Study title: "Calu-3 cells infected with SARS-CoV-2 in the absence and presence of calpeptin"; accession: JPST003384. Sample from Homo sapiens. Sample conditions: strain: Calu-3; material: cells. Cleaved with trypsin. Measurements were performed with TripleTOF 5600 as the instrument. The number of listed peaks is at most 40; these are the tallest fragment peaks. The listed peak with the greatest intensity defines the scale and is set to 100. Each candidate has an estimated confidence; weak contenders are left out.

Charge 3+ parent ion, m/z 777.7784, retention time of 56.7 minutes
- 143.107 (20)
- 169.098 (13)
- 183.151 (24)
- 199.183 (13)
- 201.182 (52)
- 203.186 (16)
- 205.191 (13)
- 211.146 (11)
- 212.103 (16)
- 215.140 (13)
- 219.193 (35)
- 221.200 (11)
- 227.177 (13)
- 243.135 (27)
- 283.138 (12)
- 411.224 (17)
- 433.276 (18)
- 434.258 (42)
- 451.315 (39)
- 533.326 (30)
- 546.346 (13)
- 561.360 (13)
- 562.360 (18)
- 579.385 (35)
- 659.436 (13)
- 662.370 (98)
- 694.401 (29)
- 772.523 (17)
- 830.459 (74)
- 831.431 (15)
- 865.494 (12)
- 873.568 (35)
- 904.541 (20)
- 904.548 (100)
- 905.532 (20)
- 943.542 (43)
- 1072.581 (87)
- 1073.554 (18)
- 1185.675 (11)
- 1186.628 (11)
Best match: [iTRAQ8plex]-EVEPALELLEPIDQK[iTRAQ8plex]
Conf.: secure
Error: -2.6 ppm
Explained intensity: 59%
From protein: Rab GDP dissociation inhibitor alpha (GDI1, P31150)
Protein's organism: Homo sapiens
Precursor neutral mass: 2330.313 Da
Order not fixed by the main ion series: P4-A5, L9-E10, P11-I12
Fragment ions:
  662.37 b3
  1072.58 b7
  830.46 b5
  943.54 b6
  434.26 b1
  451.32 y1
  579.39 y2
  533.33 b2
  694.40 y3
  243.14 internal-LE
  183.15 internal-PI-CO
  904.54 y5
  562.36 y2-NH3
  411.22 internal-EPAL
  169.10 internal-PA
  215.14 internal-LE-CO
  199.18 internal-LL-CO
  227.18 internal-LL
  1185.68 b8
  211.15 internal-PI